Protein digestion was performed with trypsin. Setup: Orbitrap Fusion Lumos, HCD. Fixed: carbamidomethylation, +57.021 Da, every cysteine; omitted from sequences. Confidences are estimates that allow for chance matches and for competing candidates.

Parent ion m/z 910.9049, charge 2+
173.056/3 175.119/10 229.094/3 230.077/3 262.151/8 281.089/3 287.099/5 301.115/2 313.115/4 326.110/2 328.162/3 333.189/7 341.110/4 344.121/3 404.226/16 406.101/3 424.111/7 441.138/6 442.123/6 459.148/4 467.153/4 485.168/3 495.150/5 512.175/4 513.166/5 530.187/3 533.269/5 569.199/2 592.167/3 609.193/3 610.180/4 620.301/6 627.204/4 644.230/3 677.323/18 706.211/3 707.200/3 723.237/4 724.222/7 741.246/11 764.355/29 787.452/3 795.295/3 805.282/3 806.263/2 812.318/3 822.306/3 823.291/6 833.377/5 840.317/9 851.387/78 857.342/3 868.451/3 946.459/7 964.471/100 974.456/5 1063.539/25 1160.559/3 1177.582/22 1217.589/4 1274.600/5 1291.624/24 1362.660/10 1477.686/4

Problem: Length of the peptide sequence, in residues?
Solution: 19 residues.

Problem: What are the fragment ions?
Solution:
b2 173.056
y1 175.119
int NN 229.094
b3 230.077
y2 262.151
int DGN 287.099
int NDA 301.115
b4-H2O 326.110
int NNV 328.162
y3 333.189
b4 344.121
y4 404.226
b5-H2O 441.138
b5-NH3 442.123
b5 459.148
b6-H2O 512.175
b6 530.187
y5 533.269
y6 620.301
b7-NH3 627.204
b7 644.230
y7 677.323
b8-NH3 741.246
y8 764.355
y9-H2O 833.377
b9-NH3 840.317
y9 851.387
b9 857.342
y10-H2O 946.459
y10 964.471
y11 1063.539
y12-NH3 1160.559
y12 1177.582
y13-NH3 1274.600
y13 1291.624
y14 1362.660
y15 1477.686

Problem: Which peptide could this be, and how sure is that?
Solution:
* GDGNDANNVLSSGSEAASR (99%)